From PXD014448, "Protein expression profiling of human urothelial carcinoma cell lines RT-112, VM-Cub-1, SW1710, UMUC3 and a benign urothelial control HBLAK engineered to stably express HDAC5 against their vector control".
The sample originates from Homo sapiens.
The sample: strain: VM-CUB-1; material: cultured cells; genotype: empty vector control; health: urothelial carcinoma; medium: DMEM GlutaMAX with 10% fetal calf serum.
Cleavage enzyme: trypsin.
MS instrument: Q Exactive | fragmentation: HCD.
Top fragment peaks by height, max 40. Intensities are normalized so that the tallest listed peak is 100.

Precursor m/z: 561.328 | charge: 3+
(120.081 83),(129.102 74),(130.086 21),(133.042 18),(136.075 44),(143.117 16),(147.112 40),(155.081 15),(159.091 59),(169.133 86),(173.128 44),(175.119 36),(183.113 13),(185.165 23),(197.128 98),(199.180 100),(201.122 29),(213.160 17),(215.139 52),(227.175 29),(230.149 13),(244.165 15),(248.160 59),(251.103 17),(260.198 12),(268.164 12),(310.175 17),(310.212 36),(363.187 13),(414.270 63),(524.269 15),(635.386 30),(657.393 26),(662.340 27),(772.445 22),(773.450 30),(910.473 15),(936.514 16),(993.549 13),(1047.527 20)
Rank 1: LLPVLVHTFWIDTK - almost certain
Explained intensity: 44%; Backbone bonds with an ion: 7 of 13; Measured neutral mass: 1680.962 Da
Fragment matches:
immonium F: 120.081
y1-H2O: 129.102
y1-NH3: 130.086
y1: 147.112
immonium W: 159.091
a2: 199.180
b2: 227.175
y2-H2O: 230.149
y2: 248.160
internal LPV: 310.212
y3: 363.187
y8^2: 524.269
y5: 662.340
y7: 910.473
y8: 1047.527